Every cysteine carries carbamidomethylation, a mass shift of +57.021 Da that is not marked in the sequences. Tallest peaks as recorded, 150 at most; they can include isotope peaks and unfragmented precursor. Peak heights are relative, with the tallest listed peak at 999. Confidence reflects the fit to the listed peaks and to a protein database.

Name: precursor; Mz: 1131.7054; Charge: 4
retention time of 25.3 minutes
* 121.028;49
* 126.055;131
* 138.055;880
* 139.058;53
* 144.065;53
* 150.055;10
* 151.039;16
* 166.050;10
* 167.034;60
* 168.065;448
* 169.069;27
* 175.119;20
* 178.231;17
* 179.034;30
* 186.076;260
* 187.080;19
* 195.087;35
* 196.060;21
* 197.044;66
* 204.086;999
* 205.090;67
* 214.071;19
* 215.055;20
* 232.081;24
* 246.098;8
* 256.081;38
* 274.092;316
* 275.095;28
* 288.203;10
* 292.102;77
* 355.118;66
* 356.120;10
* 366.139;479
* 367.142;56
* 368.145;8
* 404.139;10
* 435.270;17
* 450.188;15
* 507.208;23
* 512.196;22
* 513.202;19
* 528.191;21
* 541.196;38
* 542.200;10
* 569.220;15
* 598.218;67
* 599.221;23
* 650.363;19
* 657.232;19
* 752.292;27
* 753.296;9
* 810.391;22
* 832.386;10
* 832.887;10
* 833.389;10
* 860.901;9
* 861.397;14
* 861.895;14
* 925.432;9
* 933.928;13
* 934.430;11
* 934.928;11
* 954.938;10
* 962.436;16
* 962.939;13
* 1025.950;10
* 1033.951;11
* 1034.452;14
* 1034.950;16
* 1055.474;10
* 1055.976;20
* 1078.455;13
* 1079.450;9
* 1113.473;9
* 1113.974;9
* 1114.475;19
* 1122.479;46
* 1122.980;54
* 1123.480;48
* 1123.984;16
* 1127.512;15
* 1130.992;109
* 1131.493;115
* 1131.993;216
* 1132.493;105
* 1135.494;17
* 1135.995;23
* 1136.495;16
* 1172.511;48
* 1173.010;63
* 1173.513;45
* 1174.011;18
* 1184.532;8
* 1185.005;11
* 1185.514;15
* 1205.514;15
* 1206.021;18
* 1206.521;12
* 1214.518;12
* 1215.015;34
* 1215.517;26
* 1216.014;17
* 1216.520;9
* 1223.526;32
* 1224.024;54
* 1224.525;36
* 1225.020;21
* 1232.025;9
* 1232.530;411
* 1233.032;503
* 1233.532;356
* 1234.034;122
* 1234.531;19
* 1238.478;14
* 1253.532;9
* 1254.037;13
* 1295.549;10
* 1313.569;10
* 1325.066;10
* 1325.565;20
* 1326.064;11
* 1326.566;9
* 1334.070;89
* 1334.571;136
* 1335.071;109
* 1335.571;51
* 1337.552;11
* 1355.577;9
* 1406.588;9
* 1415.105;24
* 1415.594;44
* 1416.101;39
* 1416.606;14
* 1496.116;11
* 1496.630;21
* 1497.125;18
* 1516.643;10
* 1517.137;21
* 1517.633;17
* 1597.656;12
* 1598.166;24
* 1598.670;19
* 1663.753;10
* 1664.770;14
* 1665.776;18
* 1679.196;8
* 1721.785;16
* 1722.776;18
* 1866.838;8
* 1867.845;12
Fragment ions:
- 175.119: y1
- 288.203: y2
- 435.270: y3
- 650.363: y5
- 810.391: y6
- 1663.753: y14
- 1033.951: y17++
- 195.087: b2
- 355.118: b3
- 541.196: b4
- 598.218: b5
- 752.292: b7
- 1078.455: b10
- 1238.478: b11
- 1337.552: b12
- 513.202: a4
- 138.055: HexNAc fragment oxonium
- 144.065: HexNAc fragment oxonium
- 168.065: HexNAc-2H2O oxonium
- 186.076: HexNAc-H2O oxonium
- 204.086: HexNAc oxonium
- 274.092: NeuAc-H2O oxonium
- 292.102: NeuAc oxonium
- 366.139: HexHexNAc oxonium
- 512.196: HexHexNAcFuc oxonium
- 528.191: Hex2HexNAc oxonium
- 657.232: HexHexNAcNeuAc oxonium
- 1232.530: Y1++
- 1334.070: Y2++
- 1415.105: Y3++
- 1496.116: Y4++
- 404.139: int CWG
- 139.058: HexNAc fragment oxonium 13C
- 169.069: HexNAc-2H2O oxonium 13C
- 187.080: HexNAc-H2O oxonium 13C
- 205.090: HexNAc oxonium 13C
- 275.095: NeuAc-H2O oxonium 13C
- 356.120: b3 13C
- 367.142: HexHexNAc oxonium 13C
- 368.145: HexHexNAc oxonium 13C2
- 542.200: b4 13C
- 599.221: b5 13C
- 753.296: b7 13C
- 1034.452: y17++ 13C
- 1034.950: y17++ 13C2
- 1079.450: b10 13C
- 1233.032: Y1++ 13C
- 1233.532: Y1++ 13C2
- 1234.034: Y1++ 13C3
- 1334.571: Y2++ 13C
- 1335.071: Y2++ 13C2
- 1335.571: Y2++ 13C3
- 1415.594: Y3++ 13C
- 1416.101: Y3++ 13C2
- 1416.606: Y3++ 13C3
- 1496.630: Y4++ 13C
- 1497.125: Y4++ 13C2
- 1664.770: y14 13C
- 1665.776: y14 13C2
Leading candidate: GHCWGPGPTQCVN[Glycan:HexNAc5Hex5Fuc1NeuAc1]CSQFLR (90%)
Modifications: an N-glycan of composition HexNAc5Hex5Fuc1NeuAc1 on N13 | Cleavages seen: 13 of 18 | Species: Homo sapiens | Residues whose order the peaks leave open: G1-H2, P6-G7, P8-Q10, S15-Q16

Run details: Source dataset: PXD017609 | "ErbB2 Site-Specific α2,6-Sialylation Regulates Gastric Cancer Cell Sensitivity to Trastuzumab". The biological material was derived from Homo sapiens. The sample: material: ErbB2 immunoprecipitate, gel band. Peptides were generated by digestion with trypsin. The fragmentation method was HCD, and the measurements were made on Orbitrap Fusion.